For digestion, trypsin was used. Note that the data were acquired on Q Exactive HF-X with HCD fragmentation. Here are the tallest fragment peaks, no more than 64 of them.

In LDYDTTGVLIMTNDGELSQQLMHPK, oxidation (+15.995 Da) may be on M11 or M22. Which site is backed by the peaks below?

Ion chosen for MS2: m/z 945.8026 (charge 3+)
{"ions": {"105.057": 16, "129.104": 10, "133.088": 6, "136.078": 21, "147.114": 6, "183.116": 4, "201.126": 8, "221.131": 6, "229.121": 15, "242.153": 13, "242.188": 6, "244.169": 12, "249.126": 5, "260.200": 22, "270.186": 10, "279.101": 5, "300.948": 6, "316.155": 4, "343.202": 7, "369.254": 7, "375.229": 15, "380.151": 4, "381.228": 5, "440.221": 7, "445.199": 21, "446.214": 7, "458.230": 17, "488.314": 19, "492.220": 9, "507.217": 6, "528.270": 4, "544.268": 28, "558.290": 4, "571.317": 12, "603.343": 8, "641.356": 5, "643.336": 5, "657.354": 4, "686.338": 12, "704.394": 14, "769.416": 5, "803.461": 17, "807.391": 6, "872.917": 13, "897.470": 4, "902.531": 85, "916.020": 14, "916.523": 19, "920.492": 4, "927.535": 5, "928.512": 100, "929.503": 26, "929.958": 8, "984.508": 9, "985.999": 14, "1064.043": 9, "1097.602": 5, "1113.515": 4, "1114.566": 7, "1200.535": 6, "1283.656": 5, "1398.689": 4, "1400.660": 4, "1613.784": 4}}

Modification at M22 explains y14++ at 807.391, y8 at 984.508 and y9 at 1097.602; modification at M11 does not. The site turns out to be M22: LDYDTTGVLIMTNDGELSQQLM(ox)HPK.

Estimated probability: 0.99
Peak labels: 136.08 is imm(Y) | 458.23 is internal ELSQ | 229.12 is b2 | 986.00 is y17++ | 872.92 is y15++ | 244.17 is y2 | 129.10 is y1-H2O | 270.19 is internal GVL | 1064.04 is y19++ | 984.51 is y8 | 201.13 is a2 | 1114.57 is y20++ | 807.39 is y14++ | 507.22 is b4 | 147.11 is y1 | 1097.60 is y9 | 381.23 is y3 | 1283.66 is y11 | 641.36 is y5 | 769.42 is y6 | 380.15 is internal YDT | 528.27 is y4 | 897.47 is y7 | 1398.69 is y12 | 1613.78 is y14